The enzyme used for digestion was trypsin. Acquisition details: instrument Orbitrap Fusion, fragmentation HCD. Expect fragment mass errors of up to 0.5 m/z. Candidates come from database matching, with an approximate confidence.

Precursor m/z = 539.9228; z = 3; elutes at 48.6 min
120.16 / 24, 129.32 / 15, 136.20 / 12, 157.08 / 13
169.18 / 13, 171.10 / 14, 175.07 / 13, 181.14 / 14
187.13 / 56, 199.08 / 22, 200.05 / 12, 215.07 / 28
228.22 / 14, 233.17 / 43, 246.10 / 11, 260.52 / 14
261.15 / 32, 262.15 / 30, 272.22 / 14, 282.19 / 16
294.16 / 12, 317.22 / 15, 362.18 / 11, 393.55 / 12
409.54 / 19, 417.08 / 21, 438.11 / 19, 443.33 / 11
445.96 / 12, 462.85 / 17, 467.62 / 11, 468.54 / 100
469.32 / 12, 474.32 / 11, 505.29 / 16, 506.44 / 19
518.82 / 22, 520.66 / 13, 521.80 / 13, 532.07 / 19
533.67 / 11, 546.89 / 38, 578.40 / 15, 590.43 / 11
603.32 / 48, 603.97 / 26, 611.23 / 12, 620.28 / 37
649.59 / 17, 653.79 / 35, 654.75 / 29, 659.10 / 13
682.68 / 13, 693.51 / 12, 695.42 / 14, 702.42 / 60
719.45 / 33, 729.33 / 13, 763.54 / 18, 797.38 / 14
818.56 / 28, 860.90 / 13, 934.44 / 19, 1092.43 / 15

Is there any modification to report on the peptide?
No reportable modification.

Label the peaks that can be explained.
y_1 175.07 | y_5 611.23 | y_7 797.38 | y_8 934.44 | y_8^2+ 467.62 | y_10 1092.43 | y_10^2+ 546.89 | y_11^2+ 603.32 | y_12^2+ 653.79 | y_13^2+ 702.42 | b_2 215.07 | b_3-H2O 294.16 | a_2 187.13 | b_9^2+ or y_13^3+ 468.54 | imm(F) 120.16

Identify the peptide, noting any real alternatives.
DVPTLSAHDASDFSR
Estimated probability: 99%

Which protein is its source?
Putative rieske 2Fe-2S family protein (TK0001_5688, A0A2N9AY51), residues 103 to 117 (other genes whose proteins hold it: 2).

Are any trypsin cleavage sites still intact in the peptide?
Zero missed sites.

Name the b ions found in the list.
b2.